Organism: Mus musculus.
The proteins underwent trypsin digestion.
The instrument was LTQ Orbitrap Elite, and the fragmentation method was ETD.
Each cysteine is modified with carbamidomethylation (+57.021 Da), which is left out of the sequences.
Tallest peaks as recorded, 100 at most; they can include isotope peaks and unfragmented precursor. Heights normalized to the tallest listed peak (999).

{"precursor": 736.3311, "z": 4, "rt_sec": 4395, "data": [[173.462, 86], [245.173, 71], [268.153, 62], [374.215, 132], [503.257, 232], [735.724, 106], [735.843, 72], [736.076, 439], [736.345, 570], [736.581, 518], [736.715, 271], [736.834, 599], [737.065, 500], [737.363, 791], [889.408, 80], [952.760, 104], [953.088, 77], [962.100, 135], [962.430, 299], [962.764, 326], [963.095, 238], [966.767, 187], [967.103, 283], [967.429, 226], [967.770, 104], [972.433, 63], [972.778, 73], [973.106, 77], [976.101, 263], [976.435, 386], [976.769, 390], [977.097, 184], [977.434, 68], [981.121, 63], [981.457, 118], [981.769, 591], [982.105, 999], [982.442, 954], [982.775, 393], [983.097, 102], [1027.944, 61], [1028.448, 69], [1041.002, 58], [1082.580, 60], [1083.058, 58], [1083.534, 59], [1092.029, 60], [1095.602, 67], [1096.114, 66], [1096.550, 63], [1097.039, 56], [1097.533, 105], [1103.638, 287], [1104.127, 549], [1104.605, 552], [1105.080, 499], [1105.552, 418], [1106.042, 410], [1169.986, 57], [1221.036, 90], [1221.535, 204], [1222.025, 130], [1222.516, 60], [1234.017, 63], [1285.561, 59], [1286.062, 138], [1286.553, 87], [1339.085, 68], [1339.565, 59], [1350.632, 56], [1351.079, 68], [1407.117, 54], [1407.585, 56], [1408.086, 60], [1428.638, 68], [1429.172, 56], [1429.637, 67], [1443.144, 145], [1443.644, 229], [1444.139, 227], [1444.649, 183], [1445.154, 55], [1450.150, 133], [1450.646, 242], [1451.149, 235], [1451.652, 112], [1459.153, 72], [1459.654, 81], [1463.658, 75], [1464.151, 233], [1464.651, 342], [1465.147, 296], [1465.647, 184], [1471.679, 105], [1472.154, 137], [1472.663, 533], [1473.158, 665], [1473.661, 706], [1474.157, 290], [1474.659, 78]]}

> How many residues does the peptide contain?
Peptide length = 25 residues.

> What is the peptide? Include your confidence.
AREENGSQLYTTNM[Oxidation]CAGQYEELPHK
Estimated confidence: 99%

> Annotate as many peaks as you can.
245.173 (c(2)); 268.153 (z(2)); 374.215 (c(3)); 503.257 (c(4)); 889.408 (c(8)); 1027.944 (z(17)++); 1028.448 (z(17)++ 13C); 1221.036 (z(21)++); 1221.535 (z(21)++ 13C); 1285.561 (z(22)++); 1286.062 (z(22)++ 13C); 1286.553 (z(22)++ 13C2); 1407.117 (c(24)++)

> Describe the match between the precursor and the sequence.
Using the theoretical m/z of 736.3315, one obtains an error of -0.6 ppm.

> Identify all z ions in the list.
z2, z17, z21 and z22.

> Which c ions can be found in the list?
c2, c3, c4, c8 and c24.